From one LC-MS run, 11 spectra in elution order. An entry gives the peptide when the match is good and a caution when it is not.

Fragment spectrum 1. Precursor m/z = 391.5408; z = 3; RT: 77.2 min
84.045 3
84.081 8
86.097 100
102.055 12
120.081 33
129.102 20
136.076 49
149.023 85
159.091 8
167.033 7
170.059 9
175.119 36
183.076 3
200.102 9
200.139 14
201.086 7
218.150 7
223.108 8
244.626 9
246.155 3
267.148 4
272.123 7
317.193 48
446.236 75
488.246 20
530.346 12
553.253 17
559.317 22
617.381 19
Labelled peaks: 175.119 is y1 +R, 246.155 is y2 +A, 317.193 is y3 +A, 446.236 is y4 +E, 559.317 is y5 +L, 200.102 is b2 +AQ, 183.076 is b2-NH3, 201.086 is internal AE, 272.123 is internal AEA, 84.045 is imm E-H2O, 86.097 is imm L/I, 102.055 is imm E
Rank 1: AQAEAAALEAAR picked at isotope +1
How sure: very high
Molecular formula: C48H82N16O18

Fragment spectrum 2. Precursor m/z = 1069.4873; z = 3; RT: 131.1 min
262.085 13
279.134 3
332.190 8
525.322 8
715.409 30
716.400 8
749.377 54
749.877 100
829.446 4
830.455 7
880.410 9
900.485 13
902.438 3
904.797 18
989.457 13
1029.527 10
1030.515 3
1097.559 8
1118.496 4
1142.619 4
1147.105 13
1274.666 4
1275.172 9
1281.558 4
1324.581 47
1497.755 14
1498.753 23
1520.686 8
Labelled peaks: 332.190 is y3 +NAK, 989.457 is y10, 1118.496 is y11 +E, 1281.558 is y12 +Y, 1324.581 is b11, 1520.686 is b13 +PV
Rank 1: EGSNQRPYTYQPVFQQYESGNNADVNAK picked at isotope +2
How sure: very low
Other candidates: EGSNQRPYTYQPVFQ(deam)QYESGNNADVNAK picked at isotope +1 (very low); EGSNQRPYTYQPVFQQ(deam)YESGNNADVNAK picked at isotope +1 (very low)
The 1 Da shift has two readings: isotope or deamidation.

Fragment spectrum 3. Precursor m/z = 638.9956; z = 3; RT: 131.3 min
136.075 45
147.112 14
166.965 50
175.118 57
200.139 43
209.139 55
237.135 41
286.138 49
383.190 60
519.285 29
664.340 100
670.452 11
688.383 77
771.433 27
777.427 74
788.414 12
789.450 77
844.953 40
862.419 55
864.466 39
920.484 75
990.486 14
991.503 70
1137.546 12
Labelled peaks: 147.112 is y1 +K, 519.285 is y4 +ESR, 862.419 is y7 +DEV, 990.486 is y8 +Q, 1137.546 is y9 +F, 237.135 is b2 +HV, 664.340 is b7, 777.427 is b8 +L, 209.139 is a2, 286.138 is internal IDG
Rank 1: HVAIDGALFQDEVESRK picked at isotope +1
How sure: high
Molecular formula: C83H132N24O28

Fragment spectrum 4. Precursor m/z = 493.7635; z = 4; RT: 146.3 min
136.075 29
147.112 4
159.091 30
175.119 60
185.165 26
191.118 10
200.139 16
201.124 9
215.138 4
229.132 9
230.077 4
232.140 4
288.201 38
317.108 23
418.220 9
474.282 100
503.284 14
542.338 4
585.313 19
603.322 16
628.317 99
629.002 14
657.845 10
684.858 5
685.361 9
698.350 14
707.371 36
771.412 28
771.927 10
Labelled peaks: 175.119 is y1 +R, 288.201 is y2 +L, 474.282 is y3 +W, 603.322 is y4 +E, 657.845 is y10(2+), 707.371 is y11(2+) +V, 771.412 is y12(2+) +K, 317.108 is b3 +SDN, 628.317 is b11(2+), 684.858 is b12(2+) +L, 229.132 is y3-NH3(2+), 585.313 is y4-H2O, 201.124 is internal VT, 230.077 is internal DN, 159.091 is imm W, 685.361 is b12(2+)+i
Rank 1: SDNIKVTRPEDLEWLR picked at isotope +1
How sure: high
Molecular formula: C86H139N25O28

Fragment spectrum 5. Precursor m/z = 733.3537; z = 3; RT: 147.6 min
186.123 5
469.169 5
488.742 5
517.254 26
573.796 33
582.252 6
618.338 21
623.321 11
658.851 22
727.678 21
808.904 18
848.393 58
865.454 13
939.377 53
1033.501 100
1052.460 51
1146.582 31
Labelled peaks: 618.338 is y5, 848.393 is y7 +DD, 488.742 is y8(2+) +K, 1033.501 is y9 +G, 517.254 is y9(2+), 1146.582 is y10 +I, 573.796 is y10(2+), 658.851 is y12(2+) +GI, 808.904 is y15(2+) +NAD, 865.454 is y16(2+) +L, 469.169 is b4, 582.252 is b5 +L, 939.377 is b9, 1052.460 is b10 +I, 727.678 is p-NH3(3+), 186.123 is internal GK
Rank 1: N(deam)TDHLNADGIIGKDDTWGVR
How sure: high
Molecular formula: C93H144N28O34
Mass error: -0.3 ppm

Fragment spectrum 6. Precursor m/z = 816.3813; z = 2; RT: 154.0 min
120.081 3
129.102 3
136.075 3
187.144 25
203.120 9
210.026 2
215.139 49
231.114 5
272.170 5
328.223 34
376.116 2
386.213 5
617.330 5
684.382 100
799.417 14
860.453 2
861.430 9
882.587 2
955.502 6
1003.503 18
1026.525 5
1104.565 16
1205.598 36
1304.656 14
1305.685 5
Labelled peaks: 272.170 is y2 +PR, 684.382 is y6, 799.417 is y7 +N(deam), 955.502 is y9 +GV, 1026.525 is y10 +A, 231.114 is b2 +VM, 203.120 is a2, 376.116 is internal MED, 120.081 is imm F
Rank 1: VMEDMAGVN(deam)PPAFPR
How sure: high
Molecular formula: C71H110N18O22S2
Mass error: -0.2 ppm

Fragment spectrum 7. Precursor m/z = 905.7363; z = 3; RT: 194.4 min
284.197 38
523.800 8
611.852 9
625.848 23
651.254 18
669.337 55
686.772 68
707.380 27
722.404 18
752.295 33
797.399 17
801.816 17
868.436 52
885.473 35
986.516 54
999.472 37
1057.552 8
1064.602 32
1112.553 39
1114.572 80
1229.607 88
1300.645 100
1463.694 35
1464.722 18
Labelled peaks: 669.337 is y5, 797.399 is y6 +Q, 868.436 is y7 +A, 999.472 is y8 +M, 1112.553 is y9 +L, 651.254 is b11(2+), 686.772 is b12(2+) +A, 752.295 is b13(2+) +M, 801.816 is b14(2+) +V
Rank 1: FHPHGDSAC(cam)YEAMVLMAQPFSYR picked at isotope +1
How sure: high
Molecular formula: C121H172N32O34S3

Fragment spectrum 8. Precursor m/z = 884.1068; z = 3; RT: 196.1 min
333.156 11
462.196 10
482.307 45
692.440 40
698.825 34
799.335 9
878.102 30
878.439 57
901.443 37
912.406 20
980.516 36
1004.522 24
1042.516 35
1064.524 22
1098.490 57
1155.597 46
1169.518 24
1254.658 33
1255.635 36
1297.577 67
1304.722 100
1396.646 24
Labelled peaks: 1042.516 is y9, 1155.597 is y10 +L, 1254.658 is y11 +V, 799.335 is b7, 1098.490 is b10 +LGE, 1169.518 is b11 +A, 1297.577 is b12 +Q, 1396.646 is b13 +V, 698.825 is b13(2+), 878.102 is p-H2O(3+), 878.439 is p-H2O(3+)+i
Rank 1: C(pyrocam)LAERGELGEAQVVLDAVKTDEHK
How sure: very low

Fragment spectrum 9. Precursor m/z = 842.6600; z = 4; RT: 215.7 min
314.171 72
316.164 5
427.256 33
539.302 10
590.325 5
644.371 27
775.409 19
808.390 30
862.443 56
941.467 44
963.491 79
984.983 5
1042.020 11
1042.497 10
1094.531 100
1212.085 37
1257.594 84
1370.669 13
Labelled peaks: 539.302 is y5, 941.467 is y16(2+), 984.983 is y17(2+) +S, 1212.085 is y21(2+), 808.390 is y21(3+), 316.164 is internal PFA
Rank 1: QQVPFAWSPGWNSPQAWNKFQDEVGGHLR picked at isotope +1
How sure: low
Other candidates: QQVPFAWSPGWNSPQAWNKFQDEVGGHIR picked at isotope +1 (very low)
The sequence fits with Ile and with Leu.

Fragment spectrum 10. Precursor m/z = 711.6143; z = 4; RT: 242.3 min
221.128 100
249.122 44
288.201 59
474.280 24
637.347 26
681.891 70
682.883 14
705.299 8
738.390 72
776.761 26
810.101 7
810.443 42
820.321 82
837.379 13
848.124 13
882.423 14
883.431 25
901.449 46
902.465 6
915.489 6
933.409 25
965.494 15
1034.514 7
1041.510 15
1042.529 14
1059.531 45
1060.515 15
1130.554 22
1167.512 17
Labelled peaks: 288.201 is y2 +LR, 474.280 is y3 +W, 637.347 is y4 +Y, 738.390 is y5 +T, 901.449 is y6 +Y, 1059.531 is y8 +GT, 1130.554 is y9 +A, 249.122 is b2 +TF, 1041.510 is y8-H2O, 221.128 is a2
Rank 1: TFAQLAGHTLLQETAEAGTYTYWLR picked at isotope +2
How sure: moderate
Other candidates: TFAKLAGHTLLQETAEAGTYTYWLR picked at isotope +2 (very low)
The fragments do not clearly separate these candidates.

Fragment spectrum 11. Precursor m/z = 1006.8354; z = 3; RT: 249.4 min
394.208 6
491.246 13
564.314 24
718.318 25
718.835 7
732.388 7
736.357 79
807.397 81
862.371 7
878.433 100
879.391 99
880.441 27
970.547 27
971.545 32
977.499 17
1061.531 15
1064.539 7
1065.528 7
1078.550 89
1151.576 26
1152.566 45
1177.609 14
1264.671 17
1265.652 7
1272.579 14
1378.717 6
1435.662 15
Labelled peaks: 564.314 is y4, 736.357 is y6 +GD, 807.397 is y7 +A, 878.433 is y8 +A, 977.499 is y9 +V, 1078.550 is y10 +T, 1177.609 is y11 +V, 1264.671 is y12 +S, 1061.531 is y20(2+), 394.208 is internal PPAQ
Rank 1: QFLAC(cam)QM(ox)PPAQYLSTSVTVAAGDFELR picked at isotope +2
How sure: moderate
Other candidates: QFLAC(cam)QMLPAQYLSTTVSVAAGDFELR picked at isotope +2 (very low)
The fragments do not clearly separate these candidates.

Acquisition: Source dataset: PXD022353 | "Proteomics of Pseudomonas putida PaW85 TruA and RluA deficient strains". The sample analysed here came from Pseudomonas putida KT2440. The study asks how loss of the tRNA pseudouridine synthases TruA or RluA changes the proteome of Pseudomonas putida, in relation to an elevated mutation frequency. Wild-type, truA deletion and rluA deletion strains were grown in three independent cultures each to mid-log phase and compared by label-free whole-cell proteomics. Sample details: strain: PaW85 (KT2440 isogenic); material: whole cells; genotype: truA deletion; medium: M9 glucose + casamino acids; time: mid-log phase. Cleaved with trypsin. Which instrument? LTQ Orbitrap XL.